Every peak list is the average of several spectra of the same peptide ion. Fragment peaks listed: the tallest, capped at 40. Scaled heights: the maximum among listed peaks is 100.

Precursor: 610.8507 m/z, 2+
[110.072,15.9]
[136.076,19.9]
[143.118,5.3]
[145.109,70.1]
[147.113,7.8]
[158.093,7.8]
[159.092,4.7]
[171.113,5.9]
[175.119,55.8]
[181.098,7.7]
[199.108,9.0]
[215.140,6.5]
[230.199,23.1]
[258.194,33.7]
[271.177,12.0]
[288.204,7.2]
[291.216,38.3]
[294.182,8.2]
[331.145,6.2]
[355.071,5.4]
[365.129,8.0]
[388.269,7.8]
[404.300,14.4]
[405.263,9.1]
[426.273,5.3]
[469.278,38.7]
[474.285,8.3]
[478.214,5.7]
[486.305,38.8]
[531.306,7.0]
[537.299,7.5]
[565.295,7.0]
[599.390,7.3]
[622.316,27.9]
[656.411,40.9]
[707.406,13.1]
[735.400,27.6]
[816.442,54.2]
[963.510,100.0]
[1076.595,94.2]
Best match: (itraq4)-LFC(cam)GLPTIR (very high, 99%)
Mods: an iTRAQ 4-plex tag on the N-terminus and carbamidomethylation on C3 | Elemental formula: C53[13C]3H93N14[15N]O13S | Monoisotopic mass: 1219.6869 Da | Bonds covered: 7 of 8 | Organism: Plasmodium falciparum
What each peak is:
175.119 → y1
288.204 → y2
486.305 → y4
599.390 → y5
656.411 → y6
816.442 → y7
963.510 → y8
258.194 → b1
405.263 → b2
565.295 → b3
622.316 → b4
735.400 → b5
158.093 → y1-NH3
271.177 → y2-NH3
469.278 → y4-NH3
230.199 → a1
537.299 → a3
707.406 → a5
143.118 → internal GL-CO
171.113 → internal GL
181.098 → internal PT-H2O
199.108 → internal PT
215.140 → internal TI
331.145 → internal C(cam)GL
365.129 → internal FC(cam)G
478.214 → internal FC(cam)GL
145.109 → whole tag

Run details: The sample comes from Plasmodium falciparum. Ions fragmented via HCD.